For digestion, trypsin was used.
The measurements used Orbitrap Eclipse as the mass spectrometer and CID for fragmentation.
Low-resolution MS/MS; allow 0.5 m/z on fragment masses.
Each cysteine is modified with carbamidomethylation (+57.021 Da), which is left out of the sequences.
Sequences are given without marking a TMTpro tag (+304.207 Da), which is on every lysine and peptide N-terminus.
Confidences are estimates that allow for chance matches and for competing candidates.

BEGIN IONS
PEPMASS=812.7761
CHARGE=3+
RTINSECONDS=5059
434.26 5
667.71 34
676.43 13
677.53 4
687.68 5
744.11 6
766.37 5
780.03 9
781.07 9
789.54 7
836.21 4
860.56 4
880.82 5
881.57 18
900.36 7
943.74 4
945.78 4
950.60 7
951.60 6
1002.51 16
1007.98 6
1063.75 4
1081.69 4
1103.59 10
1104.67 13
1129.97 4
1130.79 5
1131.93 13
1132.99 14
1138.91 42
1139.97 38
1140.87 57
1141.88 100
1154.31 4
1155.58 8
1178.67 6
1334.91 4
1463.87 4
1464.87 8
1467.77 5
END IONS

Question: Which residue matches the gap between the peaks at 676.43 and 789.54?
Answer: The residue matching the gap of 113.11 is leucine or isoleucine (L/I), residue mass 113.08.

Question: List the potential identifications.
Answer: ELEIAQDRNIAIQSQFTR - confident

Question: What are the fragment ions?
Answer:
667.71	y11²⁺
1002.51	y17²⁺
1131.93	b17²⁺
676.43	b3
1103.59	b7
950.60	y8
789.54	b4
900.36	b13²⁺
744.11	b10²⁺
766.37	y6
687.68	b9²⁺
434.26	b1
836.21	b12²⁺
945.78	y16²⁺
1063.75	y9
677.53	b3 iso1
860.56	b5
943.74	b14²⁺